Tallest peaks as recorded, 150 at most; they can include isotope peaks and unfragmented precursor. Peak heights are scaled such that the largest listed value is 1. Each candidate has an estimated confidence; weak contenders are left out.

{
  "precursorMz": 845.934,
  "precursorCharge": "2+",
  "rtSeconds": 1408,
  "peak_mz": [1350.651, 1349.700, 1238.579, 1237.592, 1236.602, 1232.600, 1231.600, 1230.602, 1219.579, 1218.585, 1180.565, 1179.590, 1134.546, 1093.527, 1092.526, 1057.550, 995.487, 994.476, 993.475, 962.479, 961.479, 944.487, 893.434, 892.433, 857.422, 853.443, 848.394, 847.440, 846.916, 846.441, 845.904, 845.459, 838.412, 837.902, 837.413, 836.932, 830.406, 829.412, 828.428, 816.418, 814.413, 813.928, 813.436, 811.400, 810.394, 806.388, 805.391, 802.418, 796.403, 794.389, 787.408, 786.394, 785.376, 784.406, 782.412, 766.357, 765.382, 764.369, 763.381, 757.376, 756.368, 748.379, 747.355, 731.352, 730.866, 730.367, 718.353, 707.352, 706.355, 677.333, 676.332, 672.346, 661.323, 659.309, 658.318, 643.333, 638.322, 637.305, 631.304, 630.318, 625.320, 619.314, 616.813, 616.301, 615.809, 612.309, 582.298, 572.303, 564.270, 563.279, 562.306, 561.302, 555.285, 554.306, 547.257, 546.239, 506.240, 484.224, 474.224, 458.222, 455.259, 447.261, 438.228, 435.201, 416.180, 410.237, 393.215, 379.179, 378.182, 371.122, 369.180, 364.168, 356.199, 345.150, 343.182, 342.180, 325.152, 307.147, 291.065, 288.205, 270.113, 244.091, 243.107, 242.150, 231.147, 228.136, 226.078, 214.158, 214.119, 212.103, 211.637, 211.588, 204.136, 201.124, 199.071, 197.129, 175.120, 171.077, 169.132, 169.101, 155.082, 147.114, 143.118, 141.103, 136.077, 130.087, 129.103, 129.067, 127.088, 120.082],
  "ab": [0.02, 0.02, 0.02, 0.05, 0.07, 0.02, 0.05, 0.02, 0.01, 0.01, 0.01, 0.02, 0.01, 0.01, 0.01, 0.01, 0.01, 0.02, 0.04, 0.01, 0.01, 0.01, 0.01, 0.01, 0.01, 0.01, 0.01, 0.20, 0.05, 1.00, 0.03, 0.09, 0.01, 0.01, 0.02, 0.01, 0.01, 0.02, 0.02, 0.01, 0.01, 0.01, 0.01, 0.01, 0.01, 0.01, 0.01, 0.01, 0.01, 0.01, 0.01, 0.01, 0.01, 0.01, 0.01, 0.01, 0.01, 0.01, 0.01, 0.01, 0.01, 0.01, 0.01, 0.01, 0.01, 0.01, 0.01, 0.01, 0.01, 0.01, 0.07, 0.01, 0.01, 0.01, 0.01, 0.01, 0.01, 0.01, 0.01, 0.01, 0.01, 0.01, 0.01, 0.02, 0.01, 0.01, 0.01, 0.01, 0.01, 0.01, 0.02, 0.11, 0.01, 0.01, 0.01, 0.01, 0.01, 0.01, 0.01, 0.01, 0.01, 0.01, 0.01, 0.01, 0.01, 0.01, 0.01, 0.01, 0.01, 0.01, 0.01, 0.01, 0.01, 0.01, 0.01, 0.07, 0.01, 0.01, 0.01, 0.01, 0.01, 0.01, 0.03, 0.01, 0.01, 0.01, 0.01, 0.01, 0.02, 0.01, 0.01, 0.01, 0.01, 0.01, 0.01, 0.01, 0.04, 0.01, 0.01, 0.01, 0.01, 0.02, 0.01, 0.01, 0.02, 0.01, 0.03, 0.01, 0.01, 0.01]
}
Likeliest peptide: VNQIGSVTE[Carbamidomethyl]SLQAC[Carbamidomethyl]K
ID confidence: possible, 50%
Alternatives: VNQIGSVTE[Carbamidomethyl]SIQAC[Carbamidomethyl]K (unlikely, 15%); other (unlikely, 35%)
The sequence fits with Ile and with Leu.
Peak assignments for the leading candidate:
129.103  y(1)-H2O
130.087  y(1)-NH3
147.114  y(1)
214.119  b(2)
307.147  y(2)
325.152  b(3)-NH3
342.180  b(3)
343.182  b(3) isotope
378.182  y(3)
438.228  b(4)-NH3
455.259  b(4)
474.224  internal SVTE[Carbamidomethyl]
506.240  y(4)
582.298  b(6)-NH3
619.314  y(5)
706.355  y(6)
707.352  y(6) isotope
730.367  y(13)-H2O++
730.866  y(13)-H2O++ isotope
782.412  b(8)-NH3
796.403  y(14)++
836.932  precursor-H2O++
837.413  precursor-NH3++
892.433  y(7)
893.434  y(7) isotope
993.475  y(8)
994.476  y(8) isotope
995.487  y(8) 2nd isotope
1092.526  y(9)
1093.527  y(9) isotope
1179.590  y(10)
1218.585  y(11)-H2O
1219.579  y(11)-NH3
1236.602  y(11)
1349.700  y(12)

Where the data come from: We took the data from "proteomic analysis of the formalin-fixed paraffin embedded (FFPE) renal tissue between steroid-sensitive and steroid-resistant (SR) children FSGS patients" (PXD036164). The biological material was derived from Homo sapiens. Sample details: material: kidney biopsy, formalin-fixed paraffin-embedded; clinical group: focal segmental glomerulosclerosis (children). The protease here was trypsin. The instrument was Q Exactive HF, and the fragmentation method was HCD.